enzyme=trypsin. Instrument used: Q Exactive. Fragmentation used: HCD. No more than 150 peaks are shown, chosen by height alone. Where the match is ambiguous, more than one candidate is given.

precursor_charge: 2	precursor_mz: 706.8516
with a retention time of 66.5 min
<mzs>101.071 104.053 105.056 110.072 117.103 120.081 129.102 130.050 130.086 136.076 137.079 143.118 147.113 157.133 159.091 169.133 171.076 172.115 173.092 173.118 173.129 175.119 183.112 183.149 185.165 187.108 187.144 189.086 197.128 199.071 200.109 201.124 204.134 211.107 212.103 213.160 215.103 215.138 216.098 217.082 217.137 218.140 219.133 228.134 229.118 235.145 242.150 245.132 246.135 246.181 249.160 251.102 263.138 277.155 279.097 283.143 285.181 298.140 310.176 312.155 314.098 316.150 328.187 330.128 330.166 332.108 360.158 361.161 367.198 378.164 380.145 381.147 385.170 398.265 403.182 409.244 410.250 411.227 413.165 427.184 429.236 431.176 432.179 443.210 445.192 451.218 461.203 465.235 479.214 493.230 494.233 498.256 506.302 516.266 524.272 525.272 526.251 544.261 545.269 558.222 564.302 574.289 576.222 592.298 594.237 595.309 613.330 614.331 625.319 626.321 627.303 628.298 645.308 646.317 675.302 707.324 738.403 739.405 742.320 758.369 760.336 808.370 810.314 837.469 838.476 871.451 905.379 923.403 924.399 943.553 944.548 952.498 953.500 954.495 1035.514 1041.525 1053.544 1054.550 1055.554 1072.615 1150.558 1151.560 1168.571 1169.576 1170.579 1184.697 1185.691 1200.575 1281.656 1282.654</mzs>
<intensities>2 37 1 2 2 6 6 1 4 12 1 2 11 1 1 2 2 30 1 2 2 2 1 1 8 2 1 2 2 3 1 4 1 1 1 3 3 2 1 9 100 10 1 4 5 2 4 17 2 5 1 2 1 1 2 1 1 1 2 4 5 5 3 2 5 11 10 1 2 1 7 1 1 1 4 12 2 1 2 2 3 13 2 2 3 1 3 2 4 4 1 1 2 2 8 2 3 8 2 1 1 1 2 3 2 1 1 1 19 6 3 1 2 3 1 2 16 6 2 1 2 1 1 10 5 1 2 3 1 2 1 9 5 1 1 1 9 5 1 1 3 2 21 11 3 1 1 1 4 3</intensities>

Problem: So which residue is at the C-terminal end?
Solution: Lysine, symbol K.

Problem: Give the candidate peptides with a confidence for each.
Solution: MLDTDVITDYVK (very strong, 99%)

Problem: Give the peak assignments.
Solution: 104.053 -> imm. M, 105.056 -> imm. M 13C, 129.102 -> y1-H2O, 130.086 -> y1-NH3, 136.076 -> imm. Y, 137.079 -> imm. Y 13C, 147.113 -> y1, 185.165 -> int. VI-CO, 187.108 -> int. DV-CO, 187.144 -> int. IT-CO, 189.086 -> int. DT-CO, 197.128 -> int. IT-H2O, 199.071 -> int. DT-H2O, 201.124 -> int. LD-CO, 213.160 -> int. VI, 215.103 -> int. DV, 215.138 -> int. IT, 217.082 -> int. DT, 217.137 -> a2, 218.140 -> a2 13C, 229.118 -> int. LD, 235.145 -> int. YV-CO, 245.132 -> b2, 246.135 -> b2 13C, 246.181 -> y2, 251.102 -> int. DY-CO, 263.138 -> int. YV, 279.097 -> int. DY, 298.140 -> int. TDV-H2O, 312.155 -> int. LDT-H2O, 314.098 -> int. DTD-H2O, 316.150 -> int. TDV, 328.187 -> int. DVI, 330.166 -> int. LDT, 332.108 -> int. DTD, 360.158 -> b3, 361.161 -> b3 13C, 378.164 -> int. DYV, 380.145 -> int. TDY, 381.147 -> int. TDY 13C, 409.244 -> y3, 410.250 -> y3 13C, 429.236 -> int. TDVI, 431.176 -> int. DTDV, 432.179 -> int. DTDV 13C, 445.192 -> int. LDTD, 461.203 -> b4, 479.214 -> int. TDYV, 493.230 -> int. ITDY, 494.233 -> int. ITDY 13C, 524.272 -> y4, 525.272 -> y4 13C, 558.222 -> b5-H2O, 625.319 -> y5, 626.321 -> y5 13C, 675.302 -> b6, 738.403 -> y6, 739.405 -> y6 13C, 837.469 -> y7, 838.476 -> y7 13C, 952.498 -> y8, 953.500 -> y8 13C, 1053.544 -> y9, 1054.550 -> y9 13C, 1055.554 -> y9 13C2, 1150.558 -> y10-H2O, 1151.560 -> y10-H2O 13C, 1168.571 -> y10, 1169.576 -> y10 13C, 1170.579 -> y10 13C2, 1281.656 -> y11, 1282.654 -> y11 13C